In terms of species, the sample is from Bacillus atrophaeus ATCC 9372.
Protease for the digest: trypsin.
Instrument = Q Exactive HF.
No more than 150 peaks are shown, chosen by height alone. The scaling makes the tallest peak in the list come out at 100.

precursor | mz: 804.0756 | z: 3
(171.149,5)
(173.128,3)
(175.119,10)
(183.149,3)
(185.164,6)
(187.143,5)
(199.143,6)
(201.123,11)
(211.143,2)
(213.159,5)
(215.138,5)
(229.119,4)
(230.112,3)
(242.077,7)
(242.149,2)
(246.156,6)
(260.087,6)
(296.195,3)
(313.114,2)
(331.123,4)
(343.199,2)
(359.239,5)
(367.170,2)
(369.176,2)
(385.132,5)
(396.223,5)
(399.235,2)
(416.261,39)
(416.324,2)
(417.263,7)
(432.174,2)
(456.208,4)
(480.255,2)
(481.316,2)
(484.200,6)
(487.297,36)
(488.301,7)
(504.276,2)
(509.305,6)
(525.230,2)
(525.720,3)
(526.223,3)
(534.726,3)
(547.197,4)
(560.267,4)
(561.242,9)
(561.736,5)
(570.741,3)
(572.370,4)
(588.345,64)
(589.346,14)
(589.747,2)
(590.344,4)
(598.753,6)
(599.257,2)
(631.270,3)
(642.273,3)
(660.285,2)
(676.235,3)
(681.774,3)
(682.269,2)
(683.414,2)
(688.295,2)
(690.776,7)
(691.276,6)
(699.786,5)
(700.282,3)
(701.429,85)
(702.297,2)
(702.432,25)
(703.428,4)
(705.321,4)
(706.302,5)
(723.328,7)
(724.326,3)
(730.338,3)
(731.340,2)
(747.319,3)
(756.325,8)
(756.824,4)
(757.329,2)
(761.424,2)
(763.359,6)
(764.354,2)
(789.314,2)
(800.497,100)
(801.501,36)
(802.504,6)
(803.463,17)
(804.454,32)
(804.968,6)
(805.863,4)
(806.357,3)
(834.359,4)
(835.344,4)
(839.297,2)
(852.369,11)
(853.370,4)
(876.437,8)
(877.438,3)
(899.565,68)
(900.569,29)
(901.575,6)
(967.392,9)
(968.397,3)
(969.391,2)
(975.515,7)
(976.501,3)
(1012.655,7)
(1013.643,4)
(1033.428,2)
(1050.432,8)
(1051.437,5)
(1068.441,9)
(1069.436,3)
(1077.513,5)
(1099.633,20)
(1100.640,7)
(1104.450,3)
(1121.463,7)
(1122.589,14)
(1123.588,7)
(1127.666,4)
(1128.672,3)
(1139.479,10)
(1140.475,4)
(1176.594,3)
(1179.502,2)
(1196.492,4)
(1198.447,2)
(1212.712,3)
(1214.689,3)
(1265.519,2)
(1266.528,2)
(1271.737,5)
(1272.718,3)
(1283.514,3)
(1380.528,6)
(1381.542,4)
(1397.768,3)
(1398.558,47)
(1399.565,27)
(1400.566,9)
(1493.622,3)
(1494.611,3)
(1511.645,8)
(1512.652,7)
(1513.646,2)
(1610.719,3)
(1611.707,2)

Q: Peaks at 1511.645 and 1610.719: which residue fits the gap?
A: gap=99.074; residue=valine (V); residue mass=99.068

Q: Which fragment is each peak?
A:
y1	175.119
y2	246.156
y3	359.239
y4	416.261
y5	487.297
y6	588.345
y7	701.429
y8	800.497
y9	899.565
y10	1012.655
y11	1127.666
y13	1271.737
b2	201.123
b6	560.267
b7	723.328
b8	852.369
b9	967.392
b10	1068.441
b11	1139.479
b12	1196.492
b14	1398.558
b15	1511.645
b16	1610.719
y4-NH3	399.235
y7-H2O	683.414
b7-H2O	705.321
b7-NH3	706.302
b8-H2O	834.359
b8-NH3	835.344
b10-H2O	1050.432
b11-H2O	1121.463
b13-H2O	1265.519
b15-H2O	1493.622
a2	173.128
internal-VV-CO	171.149
internal-IV-CO	185.164
internal-IT-CO	187.143
internal-VV	199.143
internal-IV	213.159
internal-IT	215.138
internal-DI	229.119
internal-TAG	230.112
internal-GSD-H2O	242.077
internal-AGI	242.149
internal-GSD	260.087
internal-AGSD	331.123
internal-ITAG	343.199
y4 iso1	417.263
y5 iso1	488.301
y6 iso1	589.346
y7 iso1	702.432
b7 iso1	724.326
y8 iso1	801.501
y8 iso2	802.504
b8 iso1	853.370
y9 iso1	900.569
y9 iso2	901.575
b9 iso1	968.397
b10-H2O iso1	1051.437
b10 iso1	1069.436
y11 iso1	1128.672
b11 iso1	1140.475
b13-H2O iso1	1266.528
b14 iso1	1399.565
b14 iso2	1400.566
b15 iso1	1512.652
b15 iso2	1513.646

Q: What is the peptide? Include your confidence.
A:
1. VTGTSNYEDTAGSDIVVITAGIAR	99%